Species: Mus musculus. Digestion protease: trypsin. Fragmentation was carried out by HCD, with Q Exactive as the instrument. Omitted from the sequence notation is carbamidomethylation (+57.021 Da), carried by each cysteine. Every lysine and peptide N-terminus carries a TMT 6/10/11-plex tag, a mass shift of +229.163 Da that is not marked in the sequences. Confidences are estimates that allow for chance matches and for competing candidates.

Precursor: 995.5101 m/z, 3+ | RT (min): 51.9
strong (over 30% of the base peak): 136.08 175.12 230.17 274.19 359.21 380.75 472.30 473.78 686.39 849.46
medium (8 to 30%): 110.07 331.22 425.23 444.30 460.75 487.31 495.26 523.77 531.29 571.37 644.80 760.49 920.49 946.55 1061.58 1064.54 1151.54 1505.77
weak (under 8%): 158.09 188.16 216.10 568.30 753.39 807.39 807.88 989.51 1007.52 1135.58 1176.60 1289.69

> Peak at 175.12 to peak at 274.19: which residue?
For a gap of 99.07, the match is valine (V), with residue mass 99.07.

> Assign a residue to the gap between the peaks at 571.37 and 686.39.
The step is 115.02; aspartate (D) has residue mass 115.03 and matches it.

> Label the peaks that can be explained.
{"b_4": 686.39, "y_2": 274.19, "b_1": 359.21, "tag ion": 230.17, "b_2": 472.30, "y_4++": 380.75, "y_1": 175.12, "y_6++": 473.78, "b_5": 849.46, "immonium Y": 136.08, "b_3": 571.37, "b_6": 920.49, "y_7++": 531.29, "y_4": 760.49, "internal KE": 487.31, "a_1": 331.22, "y_6": 946.55, "y_7": 1061.58, "a_2": 444.30, "y_11": 1505.77, "b_8": 1064.54, "b_7": 1007.52, "y_1-NH3": 158.09, "y_9": 1289.69, "b_9": 1135.58, "y_8": 1176.60, "y_11++": 753.39, "internal ASG": 216.10}

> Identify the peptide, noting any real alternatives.
ELVDYASGASSAVSELDDADKEVR
Confidence: almost certain, 99%

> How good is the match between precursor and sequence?
We calculate m/z 995.5082, so the error is +1.9 ppm.

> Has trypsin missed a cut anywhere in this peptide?
1, located after K21.

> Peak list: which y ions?
y1, y2, y4, y6, y7, y8, y9 and y11.